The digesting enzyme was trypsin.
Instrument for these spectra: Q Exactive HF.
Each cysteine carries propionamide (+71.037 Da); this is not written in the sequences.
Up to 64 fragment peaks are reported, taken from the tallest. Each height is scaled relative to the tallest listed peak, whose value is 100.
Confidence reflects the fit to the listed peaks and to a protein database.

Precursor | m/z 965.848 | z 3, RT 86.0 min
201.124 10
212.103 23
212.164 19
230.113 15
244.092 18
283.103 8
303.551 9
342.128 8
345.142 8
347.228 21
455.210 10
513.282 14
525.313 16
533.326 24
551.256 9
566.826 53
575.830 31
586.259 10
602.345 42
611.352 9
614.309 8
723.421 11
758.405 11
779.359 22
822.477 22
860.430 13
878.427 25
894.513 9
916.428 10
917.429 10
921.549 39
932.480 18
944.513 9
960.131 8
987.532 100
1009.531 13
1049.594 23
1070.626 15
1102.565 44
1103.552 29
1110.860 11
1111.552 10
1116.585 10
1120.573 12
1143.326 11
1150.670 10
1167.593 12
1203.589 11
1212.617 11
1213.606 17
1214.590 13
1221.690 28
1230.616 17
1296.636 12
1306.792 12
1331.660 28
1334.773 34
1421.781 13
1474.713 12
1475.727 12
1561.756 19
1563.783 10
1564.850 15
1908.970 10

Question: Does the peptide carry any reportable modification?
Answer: Yes, namely methylation on E14.

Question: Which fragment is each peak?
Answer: 347.23 (y3); 533.33 (y5); 987.53 (y9); 1102.57 (y10); 1230.62 (y11); 1331.66 (y12); 1474.71 (y13); 1561.76 (y14); 723.42 (b6); 822.48 (b7); 921.55 (b8); 1049.59 (b9); 525.31 (b9++); 1150.67 (b10); 575.83 (b10++); 1221.69 (b11); 611.35 (b11++); 1334.77 (b12); 1564.85 (b14); 1908.97 (b17); 1212.62 (y11-H2O); 1213.61 (y11-NH3); 566.83 (b10-H2O++); 602.35 (b11-H2O++); 201.12 (int(LS)); 212.10 (int(QT-H2O)); 230.11 (int(QT)); 244.09 (int(DQ)); 342.13 (int(DPE)); 345.14 (int(TQD)); 455.21 (int(PEEV)); 1475.73 (y13 M+1)

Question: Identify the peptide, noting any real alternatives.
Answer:
  RPLIDQVVQTALSE(me)TQDPEEVSVTVK (90%)

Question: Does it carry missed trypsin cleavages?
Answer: None.

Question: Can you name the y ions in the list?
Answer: y3, y5, y9, y10, y11, y12, y13 and y14.

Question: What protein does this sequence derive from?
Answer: Clathrin heavy chain 1 (CLTC, P49951), residues 968 to 993.

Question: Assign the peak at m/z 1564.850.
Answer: At m/z 1564.850: b14, corresponding to the first 14 residues (RPLIDQVVQTALSE), charge 1+.